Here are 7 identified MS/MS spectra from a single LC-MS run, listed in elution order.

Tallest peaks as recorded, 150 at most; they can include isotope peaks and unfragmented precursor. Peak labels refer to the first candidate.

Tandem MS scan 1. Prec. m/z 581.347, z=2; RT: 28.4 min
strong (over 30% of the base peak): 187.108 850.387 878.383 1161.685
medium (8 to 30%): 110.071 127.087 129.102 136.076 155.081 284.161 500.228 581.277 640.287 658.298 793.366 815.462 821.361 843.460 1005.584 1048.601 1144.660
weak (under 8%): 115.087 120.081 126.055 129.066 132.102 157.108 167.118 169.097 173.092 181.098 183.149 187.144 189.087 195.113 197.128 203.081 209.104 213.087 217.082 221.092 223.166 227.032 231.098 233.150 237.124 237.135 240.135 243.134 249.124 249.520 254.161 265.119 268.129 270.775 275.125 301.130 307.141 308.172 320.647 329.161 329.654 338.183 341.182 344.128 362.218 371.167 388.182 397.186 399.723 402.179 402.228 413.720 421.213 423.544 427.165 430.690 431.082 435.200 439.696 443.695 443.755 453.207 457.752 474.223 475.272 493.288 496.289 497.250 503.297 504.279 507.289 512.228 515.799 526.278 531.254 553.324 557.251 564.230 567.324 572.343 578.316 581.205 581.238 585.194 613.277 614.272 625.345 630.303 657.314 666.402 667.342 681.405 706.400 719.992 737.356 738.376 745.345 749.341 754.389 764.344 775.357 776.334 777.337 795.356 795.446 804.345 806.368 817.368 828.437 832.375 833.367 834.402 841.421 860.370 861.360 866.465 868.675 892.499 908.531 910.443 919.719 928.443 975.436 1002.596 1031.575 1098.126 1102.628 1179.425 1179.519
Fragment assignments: 110.07 (H immonium); 132.10 (y1); 237.14 (b2-NH3); 254.16 (b2); 362.22 (b6++); 457.75 (b8-NH3++); 496.29 (b4); 503.30 (y9++); 507.29 (b9-NH3++); 515.80 (b9++); 567.32 (b5); 572.34 (precursor-H2O++); 666.40 (y6); 706.40 (b6-NH3); 795.45 (y7); 843.46 (b7-NH3); 908.53 (y8); 1005.58 (y9); 1161.69 (precursor)
Assignment: RPLEARHAVL, probability 90%
Modifications: none; Elemental formula: C51H88N18O13; Order not shown by the fragments: H7-V9
Likely also present: RPMDGTYGPPA (2+, m/z 581.27): 187.11 (y2); 284.16 (y3); 341.18 (y4); 500.23 (b4); 557.25 (b5); 658.30 (b6); 777.34 (y8); 821.36 (b7); 878.38 (b8); 975.44 (b9)

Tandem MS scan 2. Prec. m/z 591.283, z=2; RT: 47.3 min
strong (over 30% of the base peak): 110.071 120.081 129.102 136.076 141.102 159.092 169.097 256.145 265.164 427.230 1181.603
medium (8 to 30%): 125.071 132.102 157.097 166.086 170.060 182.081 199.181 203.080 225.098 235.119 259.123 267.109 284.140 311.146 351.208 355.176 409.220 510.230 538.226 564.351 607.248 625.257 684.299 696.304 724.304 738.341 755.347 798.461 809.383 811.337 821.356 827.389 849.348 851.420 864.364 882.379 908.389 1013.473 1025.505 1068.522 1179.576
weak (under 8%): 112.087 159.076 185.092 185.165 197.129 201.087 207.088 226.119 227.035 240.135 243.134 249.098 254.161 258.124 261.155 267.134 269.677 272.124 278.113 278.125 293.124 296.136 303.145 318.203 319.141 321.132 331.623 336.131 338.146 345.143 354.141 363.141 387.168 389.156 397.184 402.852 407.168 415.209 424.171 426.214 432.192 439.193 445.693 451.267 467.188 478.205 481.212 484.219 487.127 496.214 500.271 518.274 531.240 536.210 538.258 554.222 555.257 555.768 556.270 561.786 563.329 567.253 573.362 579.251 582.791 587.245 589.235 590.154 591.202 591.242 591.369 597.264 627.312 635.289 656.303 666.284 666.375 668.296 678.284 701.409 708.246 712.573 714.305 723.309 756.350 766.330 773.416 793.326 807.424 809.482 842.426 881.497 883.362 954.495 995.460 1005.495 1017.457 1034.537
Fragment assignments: 110.07 (H immonium); 132.10 (y1); 141.10 (a2); 159.09 (W immonium); 169.10 (b2); 272.12 (internal AEA); 278.13 (internal HSA-H2O); 296.14 (internal HSA); 336.13 (internal EHS-H2O); 338.15 (internal AEH); 354.14 (internal EHS); 355.18 (b3); 387.17 (internal WAE); 409.22 (y4-H2O); 426.21 (b4); 427.23 (y4); 467.19 (internal EAEH); 481.21 (b9-H2O++); 484.22 (internal PWAE); 538.26 (y5-H2O); 555.26 (b5); 555.77 (y10++); 556.27 (y5); 627.31 (y6); 684.30 (internal PWAEAE); 738.34 (y7-H2O); 809.38 (y8-H2O); 827.39 (y8); 995.46 (y9-H2O); 1013.47 (y9)
Assignment: APWAEAEHSAL, probability 99%
Modifications: none; Elemental formula: C53H76N14O17; Order not shown by the fragments: H8-A10

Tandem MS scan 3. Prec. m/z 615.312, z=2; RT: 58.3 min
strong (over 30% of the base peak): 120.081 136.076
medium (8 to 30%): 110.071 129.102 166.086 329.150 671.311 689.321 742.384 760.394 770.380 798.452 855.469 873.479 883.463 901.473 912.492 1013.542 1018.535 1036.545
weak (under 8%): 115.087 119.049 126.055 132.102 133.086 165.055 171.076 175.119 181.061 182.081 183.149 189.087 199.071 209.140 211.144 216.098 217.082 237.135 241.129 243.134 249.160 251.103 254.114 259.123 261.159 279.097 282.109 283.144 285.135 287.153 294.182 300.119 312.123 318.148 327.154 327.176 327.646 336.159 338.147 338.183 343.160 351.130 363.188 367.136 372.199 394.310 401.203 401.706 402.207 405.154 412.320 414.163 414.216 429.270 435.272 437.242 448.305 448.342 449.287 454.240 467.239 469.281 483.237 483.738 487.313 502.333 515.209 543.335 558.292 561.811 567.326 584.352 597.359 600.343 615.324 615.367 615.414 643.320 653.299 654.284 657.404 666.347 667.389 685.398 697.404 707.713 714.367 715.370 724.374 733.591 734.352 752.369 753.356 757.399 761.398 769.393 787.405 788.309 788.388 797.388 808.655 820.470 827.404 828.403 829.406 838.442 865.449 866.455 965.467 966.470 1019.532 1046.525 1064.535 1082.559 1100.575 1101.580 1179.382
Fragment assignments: 120.08 (F immonium); 136.08 (Y immonium); 166.09 (y1); 189.09 (a2); 199.07 (b2-H2O); 216.10 (internal TN); 217.08 (b2); 300.12 (b3-H2O); 329.15 (y2); 336.16 (b6-H2O++); 372.20 (internal NTR); 414.16 (b4-H2O); 515.21 (b5-H2O); 671.31 (b6-H2O); 689.32 (b6); 697.40 (y5); 760.39 (a7); 761.40 (a7 M+1); 770.38 (b7-H2O); 788.39 (b7); 798.45 (y6); 873.48 (a8); 883.46 (b8-H2O); 901.47 (b8); 912.49 (y7); 1013.54 (y8); 1036.55 (a9); 1046.53 (b9-H2O); 1064.54 (b9); 1082.56 (y9-H2O); 1100.58 (y9); 1101.58 (y9 M+1)
Assignment: ESTNTRVLYF, probability 99%
Modifications: none; Elemental formula: C55H84N14O18; Order not shown by the fragments: none

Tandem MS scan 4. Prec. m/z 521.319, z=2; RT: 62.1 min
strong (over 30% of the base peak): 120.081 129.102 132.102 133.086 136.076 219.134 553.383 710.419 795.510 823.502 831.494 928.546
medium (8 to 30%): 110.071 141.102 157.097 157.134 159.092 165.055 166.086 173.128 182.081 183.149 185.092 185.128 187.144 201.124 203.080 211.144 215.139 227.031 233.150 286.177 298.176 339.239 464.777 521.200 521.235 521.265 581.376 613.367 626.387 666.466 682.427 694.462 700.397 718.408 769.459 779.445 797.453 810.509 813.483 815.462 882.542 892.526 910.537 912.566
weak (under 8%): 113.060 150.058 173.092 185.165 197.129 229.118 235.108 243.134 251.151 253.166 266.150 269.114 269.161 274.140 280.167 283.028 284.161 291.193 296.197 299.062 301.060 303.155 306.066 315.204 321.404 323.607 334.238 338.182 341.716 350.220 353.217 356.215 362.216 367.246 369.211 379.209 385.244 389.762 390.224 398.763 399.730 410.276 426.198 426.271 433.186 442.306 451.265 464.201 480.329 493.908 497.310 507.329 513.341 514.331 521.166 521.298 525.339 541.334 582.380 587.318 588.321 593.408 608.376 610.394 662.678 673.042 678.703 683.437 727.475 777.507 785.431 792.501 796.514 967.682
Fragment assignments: 132.10 (y1); 183.15 (a2); 201.12 (y2-H2O); 211.14 (b2); 219.13 (y2); 291.19 (b5++); 367.25 (internal PLR); 464.78 (y8++); 480.33 (b4); 553.38 (a5); 581.38 (b5); 582.38 (b5 M+1); 666.47 (a6); 694.46 (b6); 700.40 (y6-H2O); 710.42 (internal PLRTLE); 718.41 (y6); 795.51 (a7); 796.51 (a7 M+1); 813.48 (y7-H2O); 823.50 (b7); 831.49 (y7); 882.54 (a8); 892.53 (b8-H2O); 910.54 (b8); 928.55 (y8)
Assignment: LPLRTLESL, probability 99%
Modifications: none; Elemental formula: C47H84N12O14; Order not shown by the fragments: none

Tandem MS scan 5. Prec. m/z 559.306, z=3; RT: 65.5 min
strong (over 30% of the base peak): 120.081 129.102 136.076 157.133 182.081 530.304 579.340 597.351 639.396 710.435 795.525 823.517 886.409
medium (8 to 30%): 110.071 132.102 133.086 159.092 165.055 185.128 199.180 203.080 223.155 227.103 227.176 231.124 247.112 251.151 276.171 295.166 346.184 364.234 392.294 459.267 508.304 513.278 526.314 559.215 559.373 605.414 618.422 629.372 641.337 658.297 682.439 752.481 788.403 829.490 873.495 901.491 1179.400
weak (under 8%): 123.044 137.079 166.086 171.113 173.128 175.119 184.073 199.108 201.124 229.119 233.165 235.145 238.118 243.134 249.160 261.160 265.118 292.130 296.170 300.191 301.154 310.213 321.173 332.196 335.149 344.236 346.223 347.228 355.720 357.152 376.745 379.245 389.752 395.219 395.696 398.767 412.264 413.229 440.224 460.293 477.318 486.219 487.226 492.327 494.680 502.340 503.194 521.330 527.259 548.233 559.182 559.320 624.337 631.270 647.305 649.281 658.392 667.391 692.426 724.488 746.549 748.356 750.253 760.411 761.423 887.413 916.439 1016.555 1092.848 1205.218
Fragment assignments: 136.08 (Y immonium); 137.08 (Y immonium M+1); 171.11 (a2); 175.12 (y1); 199.11 (b2); 238.12 (b3-H2O); 346.18 (y3); 459.27 (y4); 486.22 (b5); 487.23 (b5 M+1); 513.28 (y5-NH3); 530.30 (y5); 629.37 (y6); 631.27 (b6-H2O); 649.28 (b6); 748.36 (b7); 829.49 (y8); 916.44 (b9-H2O)
Assignment: TPGTEYVVSIVALNGR, probability 90%
Modifications: none; Elemental formula: C74H122N20O24; Order not shown by the fragments: T1-P2, G3-E5, S9-I10, N14-G15

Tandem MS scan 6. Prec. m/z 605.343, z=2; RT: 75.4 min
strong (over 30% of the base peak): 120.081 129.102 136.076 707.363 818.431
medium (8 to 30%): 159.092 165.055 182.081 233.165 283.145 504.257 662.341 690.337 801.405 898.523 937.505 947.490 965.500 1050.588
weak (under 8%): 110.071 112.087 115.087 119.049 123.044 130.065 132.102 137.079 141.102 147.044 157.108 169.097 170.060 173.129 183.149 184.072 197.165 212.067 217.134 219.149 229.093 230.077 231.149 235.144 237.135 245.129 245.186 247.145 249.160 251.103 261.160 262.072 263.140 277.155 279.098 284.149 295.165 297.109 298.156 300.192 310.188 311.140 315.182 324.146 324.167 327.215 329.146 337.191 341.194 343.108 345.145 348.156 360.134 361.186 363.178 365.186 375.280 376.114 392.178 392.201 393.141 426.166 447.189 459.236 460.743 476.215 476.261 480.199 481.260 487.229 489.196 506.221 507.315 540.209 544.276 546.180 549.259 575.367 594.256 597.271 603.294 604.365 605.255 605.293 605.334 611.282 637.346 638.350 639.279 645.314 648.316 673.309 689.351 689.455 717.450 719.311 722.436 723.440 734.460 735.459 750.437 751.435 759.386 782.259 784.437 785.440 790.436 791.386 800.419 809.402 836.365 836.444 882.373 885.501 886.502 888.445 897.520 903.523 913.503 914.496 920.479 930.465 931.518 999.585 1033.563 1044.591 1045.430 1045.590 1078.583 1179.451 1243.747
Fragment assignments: 112.09 (R-NH3 immonium); 120.08 (F immonium); 132.10 (y1); 136.08 (Y immonium); 137.08 (Y immonium M+1); 159.09 (W immonium); 233.17 (internal FL-CO); 237.14 (b2-NH3); 245.19 (y2); 251.10 (internal SY); 261.16 (internal FL); 315.18 (internal WK); 324.17 (b3-NH3); 341.19 (b3); 348.16 (internal PSY); 476.26 (a4); 487.23 (b4-NH3); 504.26 (b4); 662.34 (a5); 673.31 (b5-NH3); 690.34 (b5); 790.44 (a6); 800.42 (b6-H2O); 801.41 (b6-NH3); 809.40 (internal PSYWKF); 818.43 (b6); 937.51 (a7); 947.49 (b7-H2O); 965.50 (b7); 1050.59 (a8); 1078.58 (b8)
Assignment: RPSYWKFLL, probability 99%
Modifications: none; Elemental formula: C61H88N14O12; Order not shown by the fragments: R1-S3
Likely also present: YFIGRIYLY (2+, m/z 604.33): 182.08 (y1); 295.17 (y2); 311.14 (b2); 637.35 (b5); 784.44 (y6); 897.52 (y7); 1044.59 (y8)

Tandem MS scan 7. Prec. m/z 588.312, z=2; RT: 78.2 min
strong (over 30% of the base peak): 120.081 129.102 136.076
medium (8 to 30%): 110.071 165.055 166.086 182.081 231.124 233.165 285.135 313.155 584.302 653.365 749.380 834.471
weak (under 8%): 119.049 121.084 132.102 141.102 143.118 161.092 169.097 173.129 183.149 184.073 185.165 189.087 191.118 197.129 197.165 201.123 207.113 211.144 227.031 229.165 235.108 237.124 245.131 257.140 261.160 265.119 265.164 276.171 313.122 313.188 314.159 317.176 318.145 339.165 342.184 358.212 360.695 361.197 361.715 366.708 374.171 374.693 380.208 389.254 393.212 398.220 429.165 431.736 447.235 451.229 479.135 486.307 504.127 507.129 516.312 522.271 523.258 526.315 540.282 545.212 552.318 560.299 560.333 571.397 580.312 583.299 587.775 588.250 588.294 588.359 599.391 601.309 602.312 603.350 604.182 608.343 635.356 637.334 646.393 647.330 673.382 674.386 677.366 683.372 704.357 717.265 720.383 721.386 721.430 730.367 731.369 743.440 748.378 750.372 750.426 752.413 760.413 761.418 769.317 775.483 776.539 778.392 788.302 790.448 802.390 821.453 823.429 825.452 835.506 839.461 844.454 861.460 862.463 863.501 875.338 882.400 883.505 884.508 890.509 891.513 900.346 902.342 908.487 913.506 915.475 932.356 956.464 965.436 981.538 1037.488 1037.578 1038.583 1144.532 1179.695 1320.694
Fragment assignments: 120.08 (F immonium); 121.08 (F immonium M+1); 136.08 (Y immonium); 182.08 (y1); 237.12 (a2); 265.12 (b2); 313.12 (y2); 342.18 (internal PLM); 358.21 (internal FLP); 366.71 (b6-H2O++); 389.25 (internal KFL); 393.21 (b3); 486.31 (internal KFLP); 522.27 (b4-H2O); 523.26 (y4); 540.28 (b4); 552.32 (internal YKFL); 635.36 (b5-H2O); 653.37 (b5); 750.43 (b6); 835.51 (a7); 863.50 (b7)
Assignment: TYKFLPLMY, probability 99%
Modifications: none; Elemental formula: C59H86N10O13S; Order not shown by the fragments: T1-Y2

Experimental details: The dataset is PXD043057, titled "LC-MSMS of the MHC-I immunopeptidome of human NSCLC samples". The sample under study is from Homo sapiens. The sample: material: lung tumor tissue; clinical group: non-small cell lung carcinoma; extract: MHC class I immunoprecipitation (W6/32), eluted peptides. Enzyme: none (no digestion step). Instrument for these spectra: orbitrap.